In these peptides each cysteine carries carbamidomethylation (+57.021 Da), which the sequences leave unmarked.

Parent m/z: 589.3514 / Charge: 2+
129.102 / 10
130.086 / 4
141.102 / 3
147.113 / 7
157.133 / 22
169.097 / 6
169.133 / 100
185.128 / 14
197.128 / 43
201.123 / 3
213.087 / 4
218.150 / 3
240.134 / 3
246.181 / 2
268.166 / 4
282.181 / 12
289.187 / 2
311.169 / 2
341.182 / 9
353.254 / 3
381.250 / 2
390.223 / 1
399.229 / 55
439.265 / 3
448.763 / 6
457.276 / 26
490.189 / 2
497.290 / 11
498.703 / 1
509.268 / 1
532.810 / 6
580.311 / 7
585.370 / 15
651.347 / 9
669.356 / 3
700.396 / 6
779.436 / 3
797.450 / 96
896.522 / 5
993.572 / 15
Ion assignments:
y(1)-H2O: 129.102
y(1)-NH3: 130.086
internal-AP-CO: 141.102
y(1): 147.113
a(2): 157.133
internal-AP: 169.097
internal-PV-CO: 169.133
b(2): 185.128
internal-PV: 197.128
y(2)-NH3: 201.123
internal-PD: 213.087
y(2): 218.150
internal-PAA: 240.134
internal-APV: 268.166
b(3): 282.181
y(3): 289.187
internal-PAAA: 311.169
internal-PDK: 341.182
a(4): 353.254
b(4): 381.250
y(8)-H2O++: 390.223
y(8)++: 399.229
y(9)++: 448.763
y(5): 457.276
y(10)++: 497.290
internal-PDKPA: 509.268
y(11)++: 532.810
internal-PDKPAA: 580.311
y(6): 585.370
y(7): 700.396
y(8)-H2O: 779.436
y(8): 797.450
y(9): 896.522
y(10): 993.572
Shortlist: {"LAPVPDKPAAAK": "99%"}
Elemental formula: C54H92N14O15
Monoisotopic mass: 1176.6867 Da
Mass error: +1.3 ppm
Backbone bonds with an ion: 10 of 11
Residues whose order the peaks leave open: P8-A9

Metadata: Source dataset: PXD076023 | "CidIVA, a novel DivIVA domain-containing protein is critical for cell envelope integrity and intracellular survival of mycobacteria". Sample conditions: organism: Mycobacterium smegmatis; material: cell lysate immunoprecipitate; treatment: anti-FLAG pull-down; time: 12 h growth. Proteolysis: trypsin. The instrument was orbitrap, and the fragmentation method was HCD.